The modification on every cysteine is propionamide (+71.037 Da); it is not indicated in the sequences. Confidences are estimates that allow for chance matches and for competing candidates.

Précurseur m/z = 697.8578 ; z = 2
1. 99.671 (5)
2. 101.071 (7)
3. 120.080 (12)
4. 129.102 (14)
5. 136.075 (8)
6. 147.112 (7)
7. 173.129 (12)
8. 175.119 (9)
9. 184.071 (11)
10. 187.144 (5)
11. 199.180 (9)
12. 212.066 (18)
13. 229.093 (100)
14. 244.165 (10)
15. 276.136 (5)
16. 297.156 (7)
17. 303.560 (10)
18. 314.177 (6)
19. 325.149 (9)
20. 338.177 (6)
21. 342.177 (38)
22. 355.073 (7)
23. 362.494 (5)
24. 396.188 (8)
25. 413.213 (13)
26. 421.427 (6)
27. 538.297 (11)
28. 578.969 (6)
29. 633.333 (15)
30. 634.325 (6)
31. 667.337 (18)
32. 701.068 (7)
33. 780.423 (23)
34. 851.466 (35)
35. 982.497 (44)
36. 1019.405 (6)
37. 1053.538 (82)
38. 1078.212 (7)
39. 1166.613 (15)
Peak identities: 175.119 (y1) | 338.177 (y2) | 538.297 (y4) | 667.337 (y5) | 780.423 (y6) | 851.466 (y7) | 982.497 (y8) | 1053.538 (y9) | 1166.613 (y10) | 229.093 (b2) | 342.177 (b3) | 413.213 (b4) | 212.066 (b2-NH3) | 325.149 (b3-NH3) | 396.188 (b4-NH3) | 314.177 (a3) | 136.075 (immonium Y)
Putative peptide: NNIAMALEVTYR - 0.99
Calculated mass: 1393.7024 Da; Precursor error: -1.0 ppm; Bond coverage: 9 of 11; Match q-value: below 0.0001; Precursor neutral mass: 1393.701 Da; Order not shown by the fragments: V9-T10

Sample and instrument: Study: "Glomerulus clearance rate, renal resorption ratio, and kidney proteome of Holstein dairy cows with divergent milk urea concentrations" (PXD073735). The sample material stems from Bos taurus. Sample conditions: strain: German Holstein; material: kidney cortex and medulla; medium: total mixed ration, 15% crude protein. Proteolytic enzyme: trypsin. The spectra were recorded on Q Exactive HF.